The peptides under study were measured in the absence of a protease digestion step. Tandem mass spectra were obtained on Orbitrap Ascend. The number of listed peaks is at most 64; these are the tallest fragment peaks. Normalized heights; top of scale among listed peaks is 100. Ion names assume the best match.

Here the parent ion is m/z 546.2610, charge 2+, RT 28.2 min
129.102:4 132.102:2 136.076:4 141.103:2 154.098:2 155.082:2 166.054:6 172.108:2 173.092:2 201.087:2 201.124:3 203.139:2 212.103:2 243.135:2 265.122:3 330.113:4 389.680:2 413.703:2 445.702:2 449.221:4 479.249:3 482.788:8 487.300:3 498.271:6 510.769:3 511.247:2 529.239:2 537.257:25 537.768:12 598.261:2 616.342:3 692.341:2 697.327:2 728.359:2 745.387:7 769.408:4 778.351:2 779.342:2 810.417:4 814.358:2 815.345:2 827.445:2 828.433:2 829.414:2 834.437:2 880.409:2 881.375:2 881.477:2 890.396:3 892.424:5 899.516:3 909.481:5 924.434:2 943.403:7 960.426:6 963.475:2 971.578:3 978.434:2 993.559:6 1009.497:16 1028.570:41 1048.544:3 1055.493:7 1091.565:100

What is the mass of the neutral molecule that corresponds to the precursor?
Neutral mass = 2 × (m/z − 1.00728) = 1090.507 Da.

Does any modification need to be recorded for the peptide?
Yes - oxidation on M3.

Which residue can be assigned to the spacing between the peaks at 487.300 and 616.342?
With a residue mass of 129.043, glutamate (E) matches the gap of 129.042.

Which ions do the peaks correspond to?
132.102 = y1+, 487.300 = y4+, 616.342 = y5+, 745.387 = y6+, 892.424 = y7+, 960.426 = b8+, 243.135 = y2-NH3+, 728.359 = y6-NH3+, 330.113 = b3-NH3+, 697.327 = b6-CH4SO+, 814.358 = b7-H2O+, 815.345 = b7-NH3+, 943.403 = b8-NH3+, 172.108 = a2+, 537.257 = prec-H2O++

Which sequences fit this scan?
1. QAM[Oxidation]EERAQL, probability 0.99

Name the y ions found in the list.
y1, y4, y5, y6 and y7.

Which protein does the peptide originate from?
Golgin subfamily A member 2 (GOLGA2, Q08379), residues 367 to 375.